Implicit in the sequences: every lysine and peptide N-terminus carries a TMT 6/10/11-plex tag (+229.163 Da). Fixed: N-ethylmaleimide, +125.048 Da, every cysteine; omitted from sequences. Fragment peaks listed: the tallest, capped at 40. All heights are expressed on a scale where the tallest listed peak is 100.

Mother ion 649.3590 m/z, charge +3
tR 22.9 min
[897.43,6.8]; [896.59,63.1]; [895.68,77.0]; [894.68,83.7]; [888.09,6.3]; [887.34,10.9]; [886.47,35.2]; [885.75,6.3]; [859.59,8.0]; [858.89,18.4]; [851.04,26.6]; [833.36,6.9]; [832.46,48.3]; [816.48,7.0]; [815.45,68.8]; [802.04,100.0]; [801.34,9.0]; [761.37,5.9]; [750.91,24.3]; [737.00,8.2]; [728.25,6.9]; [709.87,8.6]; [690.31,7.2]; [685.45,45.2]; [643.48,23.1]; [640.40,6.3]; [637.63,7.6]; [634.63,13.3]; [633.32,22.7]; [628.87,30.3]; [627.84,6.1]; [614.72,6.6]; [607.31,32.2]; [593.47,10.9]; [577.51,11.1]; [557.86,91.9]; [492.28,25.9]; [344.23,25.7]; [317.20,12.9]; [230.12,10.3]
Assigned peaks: 317.20 y3, 344.23 b1, 557.86 b6 2+, 577.51 y5, 593.47 b7 2+, 628.87 b8 2+, 643.48 precursor-H2O 3+, 685.45 b9 2+, 690.31 y6, 709.87 y11 2+, 750.91 b10 2+, 761.37 y7, 802.04 y13 2+, 815.45 b11 2+, 832.46 y8, 833.36 y8 M+1, 851.04 b12 2+, 886.47 b13 2+
Candidates:
1. NPSNKDAALMEAAR (very high, 99%)
Modified residues: only the fixed ones | Calculated mass: 1945.0457 Da | Intensity explained: 57% | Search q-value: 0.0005 | Organism: Mus musculus

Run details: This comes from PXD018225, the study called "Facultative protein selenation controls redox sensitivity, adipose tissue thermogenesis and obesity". This sample is of Mus musculus origin. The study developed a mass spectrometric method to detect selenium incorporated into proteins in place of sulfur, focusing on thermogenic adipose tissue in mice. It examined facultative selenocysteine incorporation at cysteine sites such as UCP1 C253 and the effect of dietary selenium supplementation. The enzyme used for digestion was trypsin. Instrument: LTQ Orbitrap Velos; fragmentation: CID. Fragment m/z values are accurate only to about 0.5.